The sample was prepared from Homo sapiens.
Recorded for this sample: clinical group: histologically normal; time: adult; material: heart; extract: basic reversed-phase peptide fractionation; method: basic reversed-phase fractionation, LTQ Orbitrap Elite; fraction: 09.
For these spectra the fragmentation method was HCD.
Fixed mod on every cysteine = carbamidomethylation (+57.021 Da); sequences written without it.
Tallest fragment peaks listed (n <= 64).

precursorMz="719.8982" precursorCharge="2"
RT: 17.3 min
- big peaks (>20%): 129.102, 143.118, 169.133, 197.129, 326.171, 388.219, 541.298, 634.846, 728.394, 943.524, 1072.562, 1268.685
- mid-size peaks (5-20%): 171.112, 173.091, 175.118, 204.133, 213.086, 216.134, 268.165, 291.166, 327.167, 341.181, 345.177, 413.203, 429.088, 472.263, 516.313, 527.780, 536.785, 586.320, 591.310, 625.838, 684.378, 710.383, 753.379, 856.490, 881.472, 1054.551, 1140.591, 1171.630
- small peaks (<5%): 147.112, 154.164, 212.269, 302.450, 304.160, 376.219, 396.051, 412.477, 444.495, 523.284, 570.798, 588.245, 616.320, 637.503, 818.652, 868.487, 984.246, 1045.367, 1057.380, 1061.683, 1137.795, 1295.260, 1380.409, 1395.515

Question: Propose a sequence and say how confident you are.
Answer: AVPVESKPDKPSGK (confidence 0.99)

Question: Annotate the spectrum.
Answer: 147.112: y1 | 204.133: y2 | 291.166: y3 | 388.219: y4 | 516.313: y5 | 728.394: y7 | 856.490: y8 | 943.524: y9 | 472.263: y9^2 | 1072.562: y10 | 536.785: y10^2 | 1171.630: y11 | 586.320: y11^2 | 1268.685: y12 | 634.846: y12^2 | 684.378: y13^2 | 171.112: b2 | 268.165: b3 | 129.102: y1-H2O | 710.383: y7-H2O | 1054.551: y10-H2O | 527.780: y10-H2O^2 | 625.838: y12-H2O^2 | 143.118: a2 | 169.133: internal VP-CO | 197.129: internal VP | 213.086: internal PD | 216.134: internal SK | 326.171: internal PVE | 327.167: internal ESK-H2O | 341.181: internal KPD | 345.177: internal ESK | 413.203: internal PVES | 541.298: internal PVESK

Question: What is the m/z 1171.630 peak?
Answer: It is y11 at m/z 1171.630: the last 11 residues (VESKPDKPSGK), charge 1+.